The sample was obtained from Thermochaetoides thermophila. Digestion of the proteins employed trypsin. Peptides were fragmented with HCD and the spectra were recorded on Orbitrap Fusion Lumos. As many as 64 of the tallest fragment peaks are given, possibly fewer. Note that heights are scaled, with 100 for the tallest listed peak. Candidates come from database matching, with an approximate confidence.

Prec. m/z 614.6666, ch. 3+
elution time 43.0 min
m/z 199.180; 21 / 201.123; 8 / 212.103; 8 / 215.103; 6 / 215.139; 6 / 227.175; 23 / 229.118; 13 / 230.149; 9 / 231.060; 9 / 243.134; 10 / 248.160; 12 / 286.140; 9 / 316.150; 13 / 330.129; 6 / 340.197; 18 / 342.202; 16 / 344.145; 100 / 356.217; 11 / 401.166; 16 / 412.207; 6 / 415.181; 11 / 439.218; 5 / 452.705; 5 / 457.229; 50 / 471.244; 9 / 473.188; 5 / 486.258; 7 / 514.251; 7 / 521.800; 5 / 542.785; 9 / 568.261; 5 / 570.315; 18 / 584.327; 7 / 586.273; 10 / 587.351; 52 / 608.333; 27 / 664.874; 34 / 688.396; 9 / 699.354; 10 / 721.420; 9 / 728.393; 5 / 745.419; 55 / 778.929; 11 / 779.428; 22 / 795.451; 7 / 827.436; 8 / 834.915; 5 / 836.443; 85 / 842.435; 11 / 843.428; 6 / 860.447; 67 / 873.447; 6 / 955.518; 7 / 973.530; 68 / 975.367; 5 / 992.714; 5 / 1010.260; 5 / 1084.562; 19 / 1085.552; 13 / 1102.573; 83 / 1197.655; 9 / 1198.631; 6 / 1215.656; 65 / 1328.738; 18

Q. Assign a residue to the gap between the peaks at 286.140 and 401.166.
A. The gap is 115.026, which matches aspartate (D), residue mass 115.027.

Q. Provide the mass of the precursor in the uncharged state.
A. It is 1840.978 Da, since (m/z − 1.00728) × 3 gives that value.

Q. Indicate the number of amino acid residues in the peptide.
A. 17 residues in total.

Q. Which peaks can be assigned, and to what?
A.
248.160  y2 +TK
587.351  y5 +PNK
688.396  y6 +T
745.419  y7 +G
860.447  y8 +D
973.530  y9 +L
1102.573  y10 +E
1215.656  y11 +L
608.333  y11^2
1328.738  y12 +L
664.874  y12^2
721.420  y13^2 +I
778.929  y14^2 +D
836.443  y15^2 +D
286.140  b3 +AVD
401.166  b4 +D
514.251  b5 +I
230.149  y2-18
728.393  y7-17
842.435  y8-18
843.428  y8-17
955.518  y9-18
1084.562  y10-18
1085.552  y10-17
542.785  y10-18^2
1197.655  y11-18
1198.631  y11-17
827.436  y15-18^2
486.258  a5
199.180  internal-IL-28
201.123  internal-DI-28
212.103  internal-PN
215.103  internal-VD
215.139  internal-LE-28
227.175  internal-IL
229.118  internal-DI
231.060  internal-DD
243.134  internal-LE
330.129  internal-VDD
340.197  internal-PNK
342.202  internal-DIL
344.145  internal-DDI
356.217  internal-LLE
415.181  internal-ELDG
457.229  internal-DDIL
471.244  internal-LELD

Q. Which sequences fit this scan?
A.
1) AVDDILLELDGTPNKTK [high]